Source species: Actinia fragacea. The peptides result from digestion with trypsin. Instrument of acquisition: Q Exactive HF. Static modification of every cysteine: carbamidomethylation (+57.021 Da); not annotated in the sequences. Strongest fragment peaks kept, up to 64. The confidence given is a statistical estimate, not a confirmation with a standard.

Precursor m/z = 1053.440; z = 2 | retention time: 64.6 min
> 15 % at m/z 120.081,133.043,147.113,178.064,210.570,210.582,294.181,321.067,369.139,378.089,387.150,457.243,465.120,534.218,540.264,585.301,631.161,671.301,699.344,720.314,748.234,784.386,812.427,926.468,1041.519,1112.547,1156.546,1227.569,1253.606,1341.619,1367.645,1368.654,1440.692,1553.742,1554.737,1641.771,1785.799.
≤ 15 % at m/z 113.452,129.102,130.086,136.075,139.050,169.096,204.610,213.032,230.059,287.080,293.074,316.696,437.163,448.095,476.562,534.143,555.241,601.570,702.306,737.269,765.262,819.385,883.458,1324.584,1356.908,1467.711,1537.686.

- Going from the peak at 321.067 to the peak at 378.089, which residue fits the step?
  Delta = 57.022; match: glycine (G) (residue mass 57.021).

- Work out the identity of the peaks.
  y1 = 147.113, y2 = 294.181, y3 = 457.243, y4 = 585.301, y5 = 699.344, y6 = 812.427, y7 = 926.468, y8 = 1112.547, y9 = 1227.569, y10 = 1341.619, y11 = 1440.692, y12 = 1554.737, y13 = 1641.771, y15 = 1785.799, b2 = 321.067, b3 = 378.089, b4 = 465.120, b7 = 765.262, y1-H2O = 129.102, y1-NH3 = 130.086, y10-NH3 = 1324.584, b5-H2O = 534.143, b7-NH3 = 748.234, a1 = 133.043, a2 = 293.074, a7 = 737.269, imm(F) = 120.081, imm(Y) = 136.075

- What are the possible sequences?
  CCGSSNVNDWNINQYFK - high, 99%

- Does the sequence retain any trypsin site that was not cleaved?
  It has none.

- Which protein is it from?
  Tetraspanin (LOC116305016, A0A6P8IUG2, Actinia tenebrosa), residues 149 to 165.

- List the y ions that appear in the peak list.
  y1, y2, y3, y4, y5, y6, y7, y8, y9, y10, y11, y12, y13 and y15.